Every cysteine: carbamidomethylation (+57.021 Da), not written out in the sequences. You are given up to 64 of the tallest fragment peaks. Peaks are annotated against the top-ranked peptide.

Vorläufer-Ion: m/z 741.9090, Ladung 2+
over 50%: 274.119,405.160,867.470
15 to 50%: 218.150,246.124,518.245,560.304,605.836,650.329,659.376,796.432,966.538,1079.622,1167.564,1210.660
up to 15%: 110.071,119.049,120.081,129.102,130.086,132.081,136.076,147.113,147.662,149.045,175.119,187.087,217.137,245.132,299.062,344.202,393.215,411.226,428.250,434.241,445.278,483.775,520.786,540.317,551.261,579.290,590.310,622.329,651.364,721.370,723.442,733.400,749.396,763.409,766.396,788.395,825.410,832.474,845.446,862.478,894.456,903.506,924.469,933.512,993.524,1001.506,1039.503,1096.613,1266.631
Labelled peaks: 110.071 is immonium H; 175.119 is y1; 411.226 is b8^2; 520.786 is y10^2; 733.400 is y7; 832.474 is y8; 903.506 is y9; 993.524 is b10
Rank 1: LISEHAVATALAMR
Confidence: fairly confident, 90%
Modified residues: none
Formula: C64H111N19O19S
Calculated mass: 1481.8024 Da
Share of listed intensity explained: 7%
Bond coverage: 7 of 13
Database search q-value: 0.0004
Observed mass: 1481.803 Da
Further peaks fit a co-eluting peptide: SWMLVAHVDQVAK, 2+, precursor 742.39. Ions: 147.113 is y1; 218.150 is y2; 274.119 is b2; 405.160 is b3; 445.278 is y4; 518.245 is b4; 560.304 is y5; 796.432 is y7; 825.410 is b7; 867.470 is y8; 924.469 is b8; 966.538 is y9; 1039.503 is b9; 1079.622 is y10; 1167.564 is b10; 1210.660 is y11; 1266.631 is b11

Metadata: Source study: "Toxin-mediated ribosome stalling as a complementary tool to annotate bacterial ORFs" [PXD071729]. Sample from Mycobacterium tuberculosis H37Rv. For digestion, trypsin was used. Instrument used: Orbitrap Eclipse.